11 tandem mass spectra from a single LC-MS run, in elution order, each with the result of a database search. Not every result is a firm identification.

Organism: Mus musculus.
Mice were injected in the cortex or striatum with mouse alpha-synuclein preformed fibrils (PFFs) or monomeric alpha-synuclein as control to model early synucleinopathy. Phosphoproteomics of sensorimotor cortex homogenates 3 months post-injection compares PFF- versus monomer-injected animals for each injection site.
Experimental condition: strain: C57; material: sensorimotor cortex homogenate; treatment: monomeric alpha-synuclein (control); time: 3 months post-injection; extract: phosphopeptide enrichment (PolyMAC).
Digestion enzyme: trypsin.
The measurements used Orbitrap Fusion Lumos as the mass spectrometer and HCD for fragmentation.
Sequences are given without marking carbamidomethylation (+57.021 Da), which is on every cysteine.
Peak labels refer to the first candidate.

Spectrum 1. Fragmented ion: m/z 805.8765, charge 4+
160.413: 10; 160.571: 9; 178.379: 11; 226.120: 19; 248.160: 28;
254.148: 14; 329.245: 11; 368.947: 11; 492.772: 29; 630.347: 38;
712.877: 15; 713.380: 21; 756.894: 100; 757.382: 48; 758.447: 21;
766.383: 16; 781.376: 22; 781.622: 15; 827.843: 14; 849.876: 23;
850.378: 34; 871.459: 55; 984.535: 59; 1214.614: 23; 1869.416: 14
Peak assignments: 248.160 [y2 +TK], 630.347 [y6], 758.447 [y7 +K], 984.535 [y9 +PE], 492.772 [y9++], 1214.614 [y11 +TE], 712.877 [y13++ +PL], 849.876 [b16-H3PO4++], 781.376 [precursor-H3PO4++++], 254.148 [int GPV], 713.380 [y13++ iso1], 781.622 [precursor-H3PO4++++ iso1], 850.378 [b16-H3PO4++ iso1]
What it could be: {"T[+79.9663]PNHDGGKHTEPNETTPLTEPEKGPVETK": "30%", "TPNHDGGKHTEPNETT[+79.9663]PLTEPEKGPVETK": "15%", "TPNHDGGKHT[+79.9663]EPNETTPLTEPEKGPVETK": "10%"}

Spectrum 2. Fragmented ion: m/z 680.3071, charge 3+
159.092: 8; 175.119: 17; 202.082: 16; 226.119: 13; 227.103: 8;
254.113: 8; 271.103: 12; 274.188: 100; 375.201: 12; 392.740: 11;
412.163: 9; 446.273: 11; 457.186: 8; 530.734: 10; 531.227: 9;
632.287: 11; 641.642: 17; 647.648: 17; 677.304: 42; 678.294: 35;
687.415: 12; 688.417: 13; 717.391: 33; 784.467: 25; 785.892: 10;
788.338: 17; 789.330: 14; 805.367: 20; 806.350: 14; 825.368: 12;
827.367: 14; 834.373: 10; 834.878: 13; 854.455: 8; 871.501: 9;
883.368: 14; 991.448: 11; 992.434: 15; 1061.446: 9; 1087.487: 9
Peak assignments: 175.119 [y1 +R], 274.188 [y2 +V], 717.391 [y6], 854.455 [y7 +H], 834.878 [y14++], 883.368 [b16++], 632.287 [y10-H2O++], 785.892 [y14-H3PO4++], 827.367 [b9-H3PO4], 1087.487 [b11-H3PO4], 834.373 [b16-H3PO4++], 647.648 [precursor-H3PO4+++]
What it could be: {"SGPESGRSS[+79.9663]PYHSQLDVR": "60%", "SGPESGRS[+79.9663]SPYHSQLDVR": "20%", "SGPES[+79.9663]GRSSPYHSQLDVR": "10%"}
Taxon: Mus musculus

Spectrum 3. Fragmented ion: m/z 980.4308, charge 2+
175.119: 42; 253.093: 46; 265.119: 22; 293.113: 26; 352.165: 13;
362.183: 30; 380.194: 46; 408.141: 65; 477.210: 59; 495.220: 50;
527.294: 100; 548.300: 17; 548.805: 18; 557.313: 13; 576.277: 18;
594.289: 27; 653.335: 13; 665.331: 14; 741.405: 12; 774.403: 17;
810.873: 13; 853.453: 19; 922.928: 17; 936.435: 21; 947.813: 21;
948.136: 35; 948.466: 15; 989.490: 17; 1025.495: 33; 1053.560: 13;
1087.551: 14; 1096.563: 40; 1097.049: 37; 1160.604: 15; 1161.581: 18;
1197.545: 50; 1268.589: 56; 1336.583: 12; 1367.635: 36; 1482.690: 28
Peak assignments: 175.119 [y1 +R], 527.294 [y5], 380.194 [b3 +EIH], 495.220 [b4 +D], 594.289 [b5 +V], 665.331 [b6 +A], 653.335 [y7-H3PO4], 853.453 [y9-H3PO4], 1025.495 [y11-H3PO4], 1197.545 [y13-H3PO4], 1268.589 [y14-H3PO4], 1482.690 [y16-H3PO4], 362.183 [b3-H2O], 477.210 [b4-H2O], 576.277 [b5-H2O], 253.093 [int HD]
What it could be: {"EIHDVAGDGDSLGS[+79.9663]PGPTR": "95%", "EIHDVAGDGDS[+79.9663]LGSPGPTR": "5%"}
Mods: phosphorylation on S14; Chemical formula: C77H123N24O34P; Calculated mass: 1958.8371 Da; Cleavages seen: 6 of 18; Taxon: Mus musculus; Order taken from the database: E1-H3, G7-S14, P15-T18

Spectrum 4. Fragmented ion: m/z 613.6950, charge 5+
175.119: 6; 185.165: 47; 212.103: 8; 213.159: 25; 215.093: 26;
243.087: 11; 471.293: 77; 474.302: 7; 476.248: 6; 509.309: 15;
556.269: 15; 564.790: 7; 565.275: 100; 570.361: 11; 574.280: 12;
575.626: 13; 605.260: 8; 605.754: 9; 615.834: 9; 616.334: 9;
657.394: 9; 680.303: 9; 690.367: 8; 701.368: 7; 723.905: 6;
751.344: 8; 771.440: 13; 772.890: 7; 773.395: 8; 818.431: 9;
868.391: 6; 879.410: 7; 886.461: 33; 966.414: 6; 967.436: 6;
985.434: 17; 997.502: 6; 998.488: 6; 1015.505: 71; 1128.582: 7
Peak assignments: 509.309 [y5], 772.890 [y15++], 565.275 [b5], 680.303 [b6 +D], 751.344 [b7 +A], 879.410 [b8 +Q], 966.414 [b9 +S], 723.905 [y15-H3PO4++], 773.395 [y15++ iso1]
What it could be: {"EHANIDAQSGSQAPNPSTTIS[+79.9663]PGKSPPPAK": "25%", "EHANIDAQSGSQAPNPSTTISPGKS[+79.9663]PPPAK": "20%", "EHANIDAQSGSQAPNPS[+79.9663]TTISPGKSPPPAK": "5%"}
Likely also present: VLEDNSVPQVK/2 at m/z 614.33, with 213.159 [b2], 471.293 [y4], 570.361 [y5], 657.394 [y6], 771.440 [y7], 886.461 [y8], 1015.505 [y9]

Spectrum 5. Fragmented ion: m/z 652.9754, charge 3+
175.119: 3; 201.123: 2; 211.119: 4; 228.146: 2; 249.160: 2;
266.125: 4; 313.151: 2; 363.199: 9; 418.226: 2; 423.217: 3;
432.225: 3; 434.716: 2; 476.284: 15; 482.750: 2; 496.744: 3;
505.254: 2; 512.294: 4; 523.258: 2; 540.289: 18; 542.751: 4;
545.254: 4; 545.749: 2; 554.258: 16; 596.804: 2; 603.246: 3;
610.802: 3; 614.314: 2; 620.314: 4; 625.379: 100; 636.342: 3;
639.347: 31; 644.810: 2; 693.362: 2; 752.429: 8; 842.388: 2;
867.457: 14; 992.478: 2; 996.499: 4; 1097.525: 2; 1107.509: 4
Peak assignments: 175.119 [y1 +R], 603.246 [y10++], 363.199 [b3 +FKS], 639.347 [b5 +YL], 752.429 [b6 +L], 1107.509 [b9 +S[+79.9663]MG], 554.258 [b9++], 610.802 [b10++ +I], 505.254 [b9-H3PO4++], 545.254 [b9-H2O++], 620.314 [precursor-H3PO4+++]
What it could be: {"FKSYLLS[+79.9663]MGIANPVT[+79.9663]R": "90%"}
Mods: phosphorylation on S7 and phosphorylation on T15; Chemical formula: C82H135N21O28P2S; Calculated mass: 1955.8981 Da; Cleavages seen: 6 of 15; Taxon: Mus musculus; Order taken from the database: F1-S3, Y4-L5, S7-G9, A11-T15

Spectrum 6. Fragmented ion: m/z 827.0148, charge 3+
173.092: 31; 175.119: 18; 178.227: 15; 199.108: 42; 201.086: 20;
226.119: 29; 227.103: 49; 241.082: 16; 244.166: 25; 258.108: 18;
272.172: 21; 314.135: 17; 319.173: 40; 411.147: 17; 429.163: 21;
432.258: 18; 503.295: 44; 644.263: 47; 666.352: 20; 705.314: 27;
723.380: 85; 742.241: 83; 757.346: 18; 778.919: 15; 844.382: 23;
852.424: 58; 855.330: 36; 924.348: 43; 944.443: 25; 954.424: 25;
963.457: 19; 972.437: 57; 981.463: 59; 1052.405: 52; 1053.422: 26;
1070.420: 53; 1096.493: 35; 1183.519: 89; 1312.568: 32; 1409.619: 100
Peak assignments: 175.119 [y1 +R], 319.173 [y3 +SG], 432.258 [y4 +L], 503.295 [y5 +A], 666.352 [y6 +Y], 723.380 [y7 +G], 852.424 [y8 +E], 981.463 [y9 +E], 1096.493 [y10 +D], 1183.519 [y11 +S], 1312.568 [y12 +E], 1409.619 [y13 +P], 705.314 [y13++], 742.241 [b6], 855.330 [b7 +L], 1070.420 [b9 +SQ], 963.457 [y9-H2O], 644.263 [b6-H3PO4], 757.346 [b7-H3PO4], 844.382 [b8-H3PO4], 924.348 [b8-H2O], 972.437 [b9-H3PO4], 1052.405 [b9-H2O], 199.108 [int PE-CO], 226.119 [int QP], 227.103 [int PE], 314.135 [int PES], 429.163 [int PESD]
What it could be: {"SRS[+79.9663]ESDLSQPESDEEGYALSGR": "60%", "SRSES[+79.9663]DLSQPESDEEGYALSGR": "35%", "S[+79.9663]RSESDLSQPESDEEGYALSGR": "5%"}
Taxon: Mus musculus

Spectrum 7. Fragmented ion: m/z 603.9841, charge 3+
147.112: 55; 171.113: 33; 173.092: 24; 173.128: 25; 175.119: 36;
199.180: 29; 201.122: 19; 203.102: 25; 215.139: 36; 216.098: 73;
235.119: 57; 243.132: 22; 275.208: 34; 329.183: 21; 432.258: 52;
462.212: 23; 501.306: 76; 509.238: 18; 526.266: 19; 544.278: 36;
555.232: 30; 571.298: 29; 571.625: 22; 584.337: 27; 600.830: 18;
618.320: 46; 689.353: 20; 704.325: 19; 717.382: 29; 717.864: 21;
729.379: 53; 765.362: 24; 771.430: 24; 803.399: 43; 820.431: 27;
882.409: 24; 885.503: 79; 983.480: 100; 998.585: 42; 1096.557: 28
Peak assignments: 147.112 [y1 +K], 275.208 [y2 +K], 501.306 [y4 +PE], 983.480 [y8], 1096.557 [y9 +I], 820.431 [y14++], 171.113 [b2 +GI], 584.337 [y5-H3PO4], 885.503 [y8-H3PO4], 998.585 [y9-H3PO4], 771.430 [y14-H3PO4++], 329.183 [int ISQ]
What it could be: {"GISQTNLITTVT[+79.9663]PEKK": "85%"}
Mods: phosphorylation on T12; Chemical formula: C75H133N20O29P; Calculated mass: 1808.9285 Da; Cleavages seen: 6 of 15; Order taken from the database: G1-I2, S3-L7, T9-T12, P13-E14

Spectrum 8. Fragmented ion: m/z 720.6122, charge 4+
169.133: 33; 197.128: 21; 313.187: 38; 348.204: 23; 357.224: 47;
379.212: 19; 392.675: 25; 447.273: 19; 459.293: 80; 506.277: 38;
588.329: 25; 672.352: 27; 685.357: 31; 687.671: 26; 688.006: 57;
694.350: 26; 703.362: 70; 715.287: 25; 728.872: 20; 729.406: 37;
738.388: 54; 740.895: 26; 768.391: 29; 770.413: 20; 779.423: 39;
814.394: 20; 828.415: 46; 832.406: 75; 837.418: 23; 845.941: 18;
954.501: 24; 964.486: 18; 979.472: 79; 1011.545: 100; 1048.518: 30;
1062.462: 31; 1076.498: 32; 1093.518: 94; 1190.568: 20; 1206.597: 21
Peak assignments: 459.293 [y4], 588.329 [y5 +E], 703.362 [y6 +D], 832.406 [y7 +E], 979.472 [y8 +F], 1093.518 [y9 +N], 1206.597 [y10 +I], 357.224 [b3 +VTR], 1062.462 [b9], 837.418 [b15++], 685.357 [y6-H2O], 814.394 [y7-H2O], 1076.498 [y9-NH3], 738.388 [b7-H3PO4], 964.486 [b9-H3PO4], 828.415 [b15-H2O++], 169.133 [int PV-CO], 197.128 [int PV], 313.187 [int PSK]
What it could be: {"VTRPNTS[+79.9663]PEKPVSVTINFEDEPSKK": "65%", "VTRPNT[+79.9663]SPEKPVSVTINFEDEPSKK": "20%"}
Taxon: Mus musculus

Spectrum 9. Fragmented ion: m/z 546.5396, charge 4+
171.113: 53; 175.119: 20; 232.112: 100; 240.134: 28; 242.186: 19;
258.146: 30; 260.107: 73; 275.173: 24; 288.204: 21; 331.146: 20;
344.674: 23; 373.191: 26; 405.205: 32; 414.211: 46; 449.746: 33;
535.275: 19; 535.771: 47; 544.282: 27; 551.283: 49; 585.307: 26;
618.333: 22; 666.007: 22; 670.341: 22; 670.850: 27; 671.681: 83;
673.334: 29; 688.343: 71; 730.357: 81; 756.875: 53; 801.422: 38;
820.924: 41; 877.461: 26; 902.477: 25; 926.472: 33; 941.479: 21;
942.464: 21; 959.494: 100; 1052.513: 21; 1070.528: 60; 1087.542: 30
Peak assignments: 275.173 [y2 +QK], 551.283 [y4 +FE], 688.343 [y5 +H], 344.674 [y5++], 801.422 [y6 +I], 902.477 [y7 +T], 959.494 [y8 +G], 1087.542 [y9 +Q], 544.282 [y9++], 670.850 [y12++ +GPV], 756.875 [y14++ +GD], 820.924 [y15++ +K], 877.461 [y16++ +L], 585.307 [y16+++], 618.333 [y17+++ +V], 671.681 [y18+++ +C], 171.113 [b2 +AV], 331.146 [b3 +C], 258.146 [y2-NH3], 670.341 [y5-H2O], 941.479 [y8-H2O], 942.464 [y8-NH3], 1070.528 [y9-NH3], 535.275 [y9-H2O++], 535.771 [y9-NH3++], 232.112 [int VC-CO], 242.186 [int LK], 260.107 [int VC], 373.191 [int CVL]
What it could be: {"AVCVLKGDGPVQGTIHFEQK": "99%"}
Mods: only the fixed ones; Chemical formula: C96H155N27O29S; Calculated mass: 2182.1205 Da; Cleavages seen: 13 of 19; Taxon: Mus musculus; Order taken from the database: A1-V2, G7-D8, G9-V11, F17-E18, Q19-K20

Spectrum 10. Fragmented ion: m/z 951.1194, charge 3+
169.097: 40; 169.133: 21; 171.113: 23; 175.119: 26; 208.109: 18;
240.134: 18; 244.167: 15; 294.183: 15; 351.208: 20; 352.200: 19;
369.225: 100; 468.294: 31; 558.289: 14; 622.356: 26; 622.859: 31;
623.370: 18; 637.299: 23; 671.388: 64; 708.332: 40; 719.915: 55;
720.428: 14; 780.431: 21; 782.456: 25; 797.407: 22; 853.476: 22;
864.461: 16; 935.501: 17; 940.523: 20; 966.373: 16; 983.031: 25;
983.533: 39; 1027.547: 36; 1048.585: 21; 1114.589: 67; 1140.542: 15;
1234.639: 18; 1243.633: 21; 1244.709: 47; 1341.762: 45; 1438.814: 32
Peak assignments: 175.119 [y1 +R], 369.225 [y3 +PP], 468.294 [y4 +V], 782.456 [y7 +SNI], 940.523 [y9 +SA], 1027.547 [y10 +S], 1114.589 [y11 +S], 983.031 [y20++], 171.113 [b2 +AV], 352.200 [y3-NH3], 240.134 [b3-H2O], 294.183 [int VPP], 983.533 [y20++ iso1]
What it could be: {"AVSS[+79.9663]PPTS[+79.9663]PRPGSAATISSSASNIVPPR": "40%", "AVS[+79.9663]SPPTS[+79.9663]PRPGSAATISSSASNIVPPR": "25%", "AVS[+79.9663]S[+79.9663]PPTSPRPGSAATISSSASNIVPPR": "10%"}

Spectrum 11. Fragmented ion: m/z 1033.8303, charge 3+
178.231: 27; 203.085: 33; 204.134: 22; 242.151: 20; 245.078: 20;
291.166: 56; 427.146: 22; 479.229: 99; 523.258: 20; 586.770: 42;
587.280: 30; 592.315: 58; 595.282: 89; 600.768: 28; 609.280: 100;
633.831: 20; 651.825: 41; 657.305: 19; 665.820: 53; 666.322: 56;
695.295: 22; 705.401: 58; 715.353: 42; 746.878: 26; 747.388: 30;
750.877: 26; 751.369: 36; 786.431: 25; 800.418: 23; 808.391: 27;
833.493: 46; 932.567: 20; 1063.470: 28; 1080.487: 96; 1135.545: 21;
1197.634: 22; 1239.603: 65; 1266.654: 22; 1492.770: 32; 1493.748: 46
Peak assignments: 1197.634 [y11], 203.085 [b2 +MA], 786.431 [b7], 1266.654 [y12-H3PO4], 633.831 [y12-H3PO4++], 1492.770 [y14-H3PO4], 746.878 [y14-H3PO4++]
What it could be: {"MAIQVDKFNFESVPES[+79.9663]PGEKGHFANLK": "60%"}